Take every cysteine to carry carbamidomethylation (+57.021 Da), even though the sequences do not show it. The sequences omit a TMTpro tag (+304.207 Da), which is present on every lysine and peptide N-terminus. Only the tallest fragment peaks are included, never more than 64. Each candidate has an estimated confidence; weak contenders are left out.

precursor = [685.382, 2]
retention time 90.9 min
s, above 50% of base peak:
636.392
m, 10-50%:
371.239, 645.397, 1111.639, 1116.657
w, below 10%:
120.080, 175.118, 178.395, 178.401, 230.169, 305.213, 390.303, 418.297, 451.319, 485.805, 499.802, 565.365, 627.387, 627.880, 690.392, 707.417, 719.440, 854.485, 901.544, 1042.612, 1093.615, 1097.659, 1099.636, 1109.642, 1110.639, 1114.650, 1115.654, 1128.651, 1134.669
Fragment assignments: 120.080 is F immonium, 175.118 is y1, 305.213 is intact tag, 371.239 is y3, 390.303 is a1, 418.297 is b1, 565.365 is b2, 636.392 is precursor-H3PO4(2+), 707.417 is y7-H3PO4, 719.440 is b4, 854.485 is y8-H3PO4, 901.544 is b6-H3PO4, 1097.659 is b8-H3PO4
Best candidate: IFPGLS[Phospho]PVR (99%)
Mods: phosphorylation on S6
Elemental formula: C55[13C]7H102N13[15N]2O17P
Monoisotopic mass: 1368.7491 Da
Backbone bonds with an ion: 5 of 8
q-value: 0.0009
Protein match: F-actin-uncapping protein LRRC16A (CARMIL1, Q5VZK9)
Position in protein: 117-125
Taxon: Homo sapiens
Order taken from the database: P3-G4, L5-S6, P7-V8

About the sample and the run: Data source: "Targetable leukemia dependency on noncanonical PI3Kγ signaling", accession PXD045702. The sample analysed here came from Homo sapiens. Urea lysis, reduction/alkylation, LysC/trypsin digestion, TMTpro-18plex labelling, Fe-NTA phosphopeptide enrichment (mini-phos), StageTip desalting; nanoLC on Accucore C18 column, Orbitrap Fusion Lumos with FAIMSpro, high-resolution MS2. Recorded for this sample: extract: phosphopeptide enrichment (Fe-NTA). The enzyme used for digestion was trypsin. Acquisition details: instrument Orbitrap Fusion Lumos, fragmentation HCD.